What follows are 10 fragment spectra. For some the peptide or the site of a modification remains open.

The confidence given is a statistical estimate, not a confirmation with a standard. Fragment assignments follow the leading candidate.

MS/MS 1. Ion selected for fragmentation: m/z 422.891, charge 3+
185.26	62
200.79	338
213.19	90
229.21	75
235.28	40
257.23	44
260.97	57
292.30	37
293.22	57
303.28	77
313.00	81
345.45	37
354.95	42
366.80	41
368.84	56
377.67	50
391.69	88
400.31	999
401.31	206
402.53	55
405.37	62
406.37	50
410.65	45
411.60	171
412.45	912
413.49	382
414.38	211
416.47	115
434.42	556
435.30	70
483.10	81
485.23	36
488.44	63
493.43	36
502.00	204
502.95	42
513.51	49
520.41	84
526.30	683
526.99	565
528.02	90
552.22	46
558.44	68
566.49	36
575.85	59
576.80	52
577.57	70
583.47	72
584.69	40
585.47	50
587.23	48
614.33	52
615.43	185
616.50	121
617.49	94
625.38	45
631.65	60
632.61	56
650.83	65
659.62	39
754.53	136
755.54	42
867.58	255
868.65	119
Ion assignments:
303.28 y3 +GAR
400.31 y4 +P
200.79 y4^2
513.51 y5 +L
257.23 y5^2
583.47 y10^2
625.38 b5
754.53 b6 +E
867.58 b7 +L
434.42 b7^2
483.10 b8^2 +P
313.00 y6-18^2 or b5^2
401.31 y4 13C
755.54 b6 13C
868.65 b7 13C
Putative peptide: TSHLWELPGAR (confidence 75%)

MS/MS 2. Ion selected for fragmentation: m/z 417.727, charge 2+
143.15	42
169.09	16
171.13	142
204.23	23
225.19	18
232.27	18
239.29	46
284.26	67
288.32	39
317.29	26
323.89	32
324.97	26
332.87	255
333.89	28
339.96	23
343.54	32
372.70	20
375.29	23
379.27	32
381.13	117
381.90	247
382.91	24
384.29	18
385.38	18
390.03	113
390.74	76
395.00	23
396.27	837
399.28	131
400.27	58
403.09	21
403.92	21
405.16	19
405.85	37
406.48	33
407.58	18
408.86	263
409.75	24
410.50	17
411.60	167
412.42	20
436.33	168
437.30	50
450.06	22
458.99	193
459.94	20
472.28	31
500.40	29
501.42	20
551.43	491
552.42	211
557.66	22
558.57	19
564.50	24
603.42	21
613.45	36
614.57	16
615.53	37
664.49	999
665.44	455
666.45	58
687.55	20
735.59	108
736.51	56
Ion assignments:
232.27 y2 +GR
379.27 y3 +F
436.33 y4 +G
664.49 y6 +DL
332.87 y6^2
735.59 y7 +A
171.13 b2 +VA
399.28 b4 +DL
603.42 b6 +GF
381.13 b4-18
143.15 a2
408.86 p-18^2
437.30 y4 13C
665.44 y6 13C
736.51 y7 13C
Putative peptide: VADLGFGR (confidence 40%); or VALDGFGR (confidence 10%)

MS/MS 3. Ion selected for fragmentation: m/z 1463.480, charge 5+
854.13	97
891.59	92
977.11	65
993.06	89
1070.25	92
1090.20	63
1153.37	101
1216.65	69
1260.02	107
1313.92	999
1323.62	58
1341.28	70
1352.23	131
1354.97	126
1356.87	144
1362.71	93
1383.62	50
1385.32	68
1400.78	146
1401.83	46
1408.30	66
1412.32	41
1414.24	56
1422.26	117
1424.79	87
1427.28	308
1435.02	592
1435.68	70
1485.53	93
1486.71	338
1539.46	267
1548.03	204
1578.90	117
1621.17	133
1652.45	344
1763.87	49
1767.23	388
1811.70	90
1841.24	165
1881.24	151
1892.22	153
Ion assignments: no assignments
Putative peptide: unknown

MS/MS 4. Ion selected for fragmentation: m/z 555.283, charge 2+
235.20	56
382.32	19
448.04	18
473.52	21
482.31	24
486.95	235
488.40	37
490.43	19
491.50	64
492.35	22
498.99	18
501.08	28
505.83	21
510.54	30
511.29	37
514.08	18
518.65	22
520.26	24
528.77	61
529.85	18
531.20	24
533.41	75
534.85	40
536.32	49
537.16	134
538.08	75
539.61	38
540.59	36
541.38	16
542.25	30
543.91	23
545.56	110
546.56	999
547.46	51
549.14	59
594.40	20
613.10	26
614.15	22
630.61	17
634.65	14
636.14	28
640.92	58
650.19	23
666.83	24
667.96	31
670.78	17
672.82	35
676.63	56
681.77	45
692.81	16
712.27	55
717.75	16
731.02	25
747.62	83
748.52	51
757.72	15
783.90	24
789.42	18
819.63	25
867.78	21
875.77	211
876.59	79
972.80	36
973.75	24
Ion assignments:
490.43 y4
747.62 y7 +TVG
875.77 y9 +GA
972.80 y10 +P
486.95 y10^2
235.20 b2 +HP
545.56 b6-18
546.56 p-18^2
748.52 y7 13C
876.59 y9 13C
973.75 y10 13C
Putative peptide: HPGATVGDVEK (confidence 35%)

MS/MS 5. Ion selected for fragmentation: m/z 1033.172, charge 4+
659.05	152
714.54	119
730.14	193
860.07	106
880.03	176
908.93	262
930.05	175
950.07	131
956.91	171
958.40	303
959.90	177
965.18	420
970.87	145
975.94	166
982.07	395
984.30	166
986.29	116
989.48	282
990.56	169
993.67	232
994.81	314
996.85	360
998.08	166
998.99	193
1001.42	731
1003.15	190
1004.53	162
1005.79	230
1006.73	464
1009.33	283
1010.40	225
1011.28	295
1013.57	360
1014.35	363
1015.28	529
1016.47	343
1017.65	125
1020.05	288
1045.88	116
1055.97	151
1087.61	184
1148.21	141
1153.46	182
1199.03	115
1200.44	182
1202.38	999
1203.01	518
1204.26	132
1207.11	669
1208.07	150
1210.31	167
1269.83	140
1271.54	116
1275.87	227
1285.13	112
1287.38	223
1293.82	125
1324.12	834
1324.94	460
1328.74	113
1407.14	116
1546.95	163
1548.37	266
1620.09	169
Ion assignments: no assignments
Putative peptide: none found

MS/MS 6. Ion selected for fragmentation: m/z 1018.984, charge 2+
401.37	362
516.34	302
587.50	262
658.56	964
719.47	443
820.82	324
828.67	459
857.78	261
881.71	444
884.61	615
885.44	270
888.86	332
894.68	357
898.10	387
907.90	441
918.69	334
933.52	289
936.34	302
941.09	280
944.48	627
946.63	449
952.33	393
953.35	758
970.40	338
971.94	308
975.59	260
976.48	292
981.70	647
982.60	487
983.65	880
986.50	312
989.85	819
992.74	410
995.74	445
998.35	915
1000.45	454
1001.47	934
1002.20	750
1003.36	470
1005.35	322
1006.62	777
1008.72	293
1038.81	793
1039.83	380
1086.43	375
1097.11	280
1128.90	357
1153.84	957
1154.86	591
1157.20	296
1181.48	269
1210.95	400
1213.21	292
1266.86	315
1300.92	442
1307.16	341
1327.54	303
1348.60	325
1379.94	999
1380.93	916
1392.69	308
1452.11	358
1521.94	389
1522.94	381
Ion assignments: no assignments
Putative peptide: no confident match

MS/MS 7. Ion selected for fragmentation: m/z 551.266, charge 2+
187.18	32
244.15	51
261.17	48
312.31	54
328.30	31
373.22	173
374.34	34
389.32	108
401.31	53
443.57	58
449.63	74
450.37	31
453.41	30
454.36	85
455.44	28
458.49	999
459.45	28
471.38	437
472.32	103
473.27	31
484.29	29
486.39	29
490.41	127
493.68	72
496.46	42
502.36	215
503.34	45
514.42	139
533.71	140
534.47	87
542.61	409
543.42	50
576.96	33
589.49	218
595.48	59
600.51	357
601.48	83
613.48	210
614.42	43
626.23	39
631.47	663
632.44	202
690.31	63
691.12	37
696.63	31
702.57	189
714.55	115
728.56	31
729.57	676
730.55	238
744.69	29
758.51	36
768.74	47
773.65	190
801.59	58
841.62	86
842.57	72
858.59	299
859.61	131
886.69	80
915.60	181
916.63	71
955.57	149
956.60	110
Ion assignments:
261.17 y2 +NK
374.34 y3 +L
471.38 y4 +P
600.51 y5 +E
729.57 y6 +E
915.60 y7 +W
458.49 y7^2
187.18 b2 +DA
373.22 b3 +W
502.36 b4 +E
631.47 b5 +E
728.56 b6 +P
841.62 b7 +L
955.57 b8 +N
453.41 y4-18
454.36 y4-17
484.29 b4-18
542.61 p-18^2
455.44 y4-17 13C
472.32 y4 13C
503.34 b4 13C
601.48 y5 13C
632.44 b5 13C
730.55 y6 13C
916.63 y7 13C
956.60 b8 13C
Putative peptide: DAWEEPLNK (confidence 99%)
Chemical formula: C49H72N12O17

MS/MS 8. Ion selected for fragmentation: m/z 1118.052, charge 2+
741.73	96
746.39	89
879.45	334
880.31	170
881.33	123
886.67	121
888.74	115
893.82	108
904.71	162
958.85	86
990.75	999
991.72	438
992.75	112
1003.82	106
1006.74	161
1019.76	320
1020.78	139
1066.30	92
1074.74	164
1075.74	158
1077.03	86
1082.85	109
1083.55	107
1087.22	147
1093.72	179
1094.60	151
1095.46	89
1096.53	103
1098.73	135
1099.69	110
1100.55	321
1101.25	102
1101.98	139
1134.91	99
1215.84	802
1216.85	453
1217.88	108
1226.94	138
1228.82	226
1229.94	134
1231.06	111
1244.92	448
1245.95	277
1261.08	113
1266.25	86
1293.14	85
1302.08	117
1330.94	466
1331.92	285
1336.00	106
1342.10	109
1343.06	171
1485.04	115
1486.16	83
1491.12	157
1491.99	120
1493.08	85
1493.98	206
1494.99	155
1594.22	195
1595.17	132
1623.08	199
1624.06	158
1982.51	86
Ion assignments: no assignments
Putative peptide: no reliable match

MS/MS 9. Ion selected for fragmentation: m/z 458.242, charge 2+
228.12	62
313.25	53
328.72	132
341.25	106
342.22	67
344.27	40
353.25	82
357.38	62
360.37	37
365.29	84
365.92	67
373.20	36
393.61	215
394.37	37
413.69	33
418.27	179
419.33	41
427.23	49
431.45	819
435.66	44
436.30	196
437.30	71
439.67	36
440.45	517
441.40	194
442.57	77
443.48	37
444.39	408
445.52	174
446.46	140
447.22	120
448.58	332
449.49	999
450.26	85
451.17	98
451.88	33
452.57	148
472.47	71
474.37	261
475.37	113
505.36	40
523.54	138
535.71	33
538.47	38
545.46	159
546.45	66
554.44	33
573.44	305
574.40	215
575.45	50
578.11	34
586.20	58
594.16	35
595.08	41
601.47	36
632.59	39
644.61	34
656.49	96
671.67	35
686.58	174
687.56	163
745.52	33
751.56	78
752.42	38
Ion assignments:
357.38 y3 +PLK
444.39 y4 +S
545.46 y5 +T
632.59 y6 +S
365.29 y7^2 +P
656.49 b7
353.25 b4-18
751.56 b8-18
449.49 p-18^2
546.45 y5 13C
752.42 b8-18 13C
Putative peptide: EGPSTSPLK (confidence 95%)
Chemical formula: C39H66N10O15 | Taxon: Selaginella moellendorffii

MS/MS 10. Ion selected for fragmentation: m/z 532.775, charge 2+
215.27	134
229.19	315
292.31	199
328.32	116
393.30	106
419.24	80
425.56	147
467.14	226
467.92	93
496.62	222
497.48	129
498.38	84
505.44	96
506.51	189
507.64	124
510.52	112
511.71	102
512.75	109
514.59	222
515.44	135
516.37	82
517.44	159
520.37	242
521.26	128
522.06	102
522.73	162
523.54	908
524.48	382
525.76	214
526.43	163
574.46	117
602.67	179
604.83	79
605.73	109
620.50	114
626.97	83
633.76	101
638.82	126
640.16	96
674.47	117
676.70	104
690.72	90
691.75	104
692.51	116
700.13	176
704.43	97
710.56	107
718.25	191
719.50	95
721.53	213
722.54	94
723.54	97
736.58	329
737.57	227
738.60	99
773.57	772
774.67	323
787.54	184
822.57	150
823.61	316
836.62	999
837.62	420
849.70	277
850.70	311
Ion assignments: no assignments
Putative peptide: no peptide assigned

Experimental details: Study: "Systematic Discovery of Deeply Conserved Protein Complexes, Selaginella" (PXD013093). The material is from Selaginella moellendorffii. The proteins underwent trypsin digestion. Instrument: Orbitrap Fusion Lumos. Expect fragment mass errors of up to 0.5 m/z.